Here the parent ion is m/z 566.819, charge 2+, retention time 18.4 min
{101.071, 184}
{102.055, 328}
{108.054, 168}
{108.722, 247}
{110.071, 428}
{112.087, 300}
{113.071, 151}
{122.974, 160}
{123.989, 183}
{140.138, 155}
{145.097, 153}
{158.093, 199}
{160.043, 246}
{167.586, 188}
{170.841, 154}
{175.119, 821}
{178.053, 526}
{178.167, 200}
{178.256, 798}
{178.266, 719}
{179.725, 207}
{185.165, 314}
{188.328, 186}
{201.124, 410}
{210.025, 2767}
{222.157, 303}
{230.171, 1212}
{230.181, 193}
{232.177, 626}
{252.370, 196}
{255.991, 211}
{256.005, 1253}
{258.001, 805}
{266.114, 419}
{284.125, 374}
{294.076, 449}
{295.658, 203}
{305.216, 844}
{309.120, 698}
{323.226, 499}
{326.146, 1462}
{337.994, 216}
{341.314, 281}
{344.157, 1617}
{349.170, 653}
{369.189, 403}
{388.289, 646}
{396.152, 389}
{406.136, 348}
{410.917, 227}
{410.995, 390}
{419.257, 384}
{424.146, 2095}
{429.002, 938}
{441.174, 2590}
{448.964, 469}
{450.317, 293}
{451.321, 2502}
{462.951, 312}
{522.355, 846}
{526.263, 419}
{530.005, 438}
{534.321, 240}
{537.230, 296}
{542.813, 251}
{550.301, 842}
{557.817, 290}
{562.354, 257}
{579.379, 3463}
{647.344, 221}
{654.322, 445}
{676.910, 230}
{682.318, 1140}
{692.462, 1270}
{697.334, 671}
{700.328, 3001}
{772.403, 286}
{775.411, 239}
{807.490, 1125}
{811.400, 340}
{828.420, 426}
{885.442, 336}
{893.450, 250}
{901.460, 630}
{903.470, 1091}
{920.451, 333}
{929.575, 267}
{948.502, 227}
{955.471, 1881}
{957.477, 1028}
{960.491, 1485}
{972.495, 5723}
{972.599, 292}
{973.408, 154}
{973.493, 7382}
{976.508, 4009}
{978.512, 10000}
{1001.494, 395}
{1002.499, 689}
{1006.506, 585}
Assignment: NPNDLQK(tmtpro) 85%
Molecular formula: C42[13C]7H82N12[15N]2O16; Calculated monoisotopic mass: 1131.6209 Da; Share of listed intensity explained: 21%; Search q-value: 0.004; Stretches of unproven order: N1-N3
Fragment assignments: 579.38 is y2, 441.17 is b4, 451.32 is y1, 424.15 is b4-NH3, 326.15 is b3, 692.46 is y3, 682.32 is b6, 807.49 is y4, 305.22 is cleaved tag, 309.12 is b3-NH3, 654.32 is a6, 537.23 is b5-NH3, 557.82 is precursor-H2O^2, 562.35 is y2-NH3, 101.07 is immonium Q

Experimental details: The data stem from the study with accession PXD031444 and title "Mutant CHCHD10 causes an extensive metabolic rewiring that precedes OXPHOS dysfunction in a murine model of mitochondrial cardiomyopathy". Material from Mus musculus was analysed. Sample conditions: material: heart. Proteolysis was carried out with trypsin. MS2 spectra: HCD, acquired on Orbitrap Fusion Lumos.